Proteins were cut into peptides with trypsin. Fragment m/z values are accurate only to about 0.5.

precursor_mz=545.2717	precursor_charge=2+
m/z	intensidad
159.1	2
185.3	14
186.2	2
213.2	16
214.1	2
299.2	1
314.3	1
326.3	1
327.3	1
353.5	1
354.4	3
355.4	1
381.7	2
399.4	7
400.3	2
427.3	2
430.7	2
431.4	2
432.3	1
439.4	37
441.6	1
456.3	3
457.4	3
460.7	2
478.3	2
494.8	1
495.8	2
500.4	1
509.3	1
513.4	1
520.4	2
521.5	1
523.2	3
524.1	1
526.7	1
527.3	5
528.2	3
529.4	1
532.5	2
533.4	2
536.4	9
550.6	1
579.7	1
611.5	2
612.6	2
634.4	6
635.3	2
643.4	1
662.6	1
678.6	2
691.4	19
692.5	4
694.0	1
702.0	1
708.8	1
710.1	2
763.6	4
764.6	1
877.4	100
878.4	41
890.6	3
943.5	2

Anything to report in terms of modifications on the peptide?
The answer is no.

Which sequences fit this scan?
VIWGGEWDK 99%

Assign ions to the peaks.
185.3: a2, 213.2: b2, 399.4: b3, 400.3: b3 isotope, 431.4: y3-NH3, 439.4: y7++, 456.3: b4, 495.8: y8++, 536.4: precursor-H2O++, 634.4: y5, 635.3: y5 isotope, 691.4: y6, 692.5: y6 isotope, 877.4: y7, 878.4: y7 isotope, 943.5: b8

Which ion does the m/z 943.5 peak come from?
The ion b8 accounts for m/z 943.5: the first 8 residues (VIWGGEWD), charge 1+.

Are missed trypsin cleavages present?
Count: 0.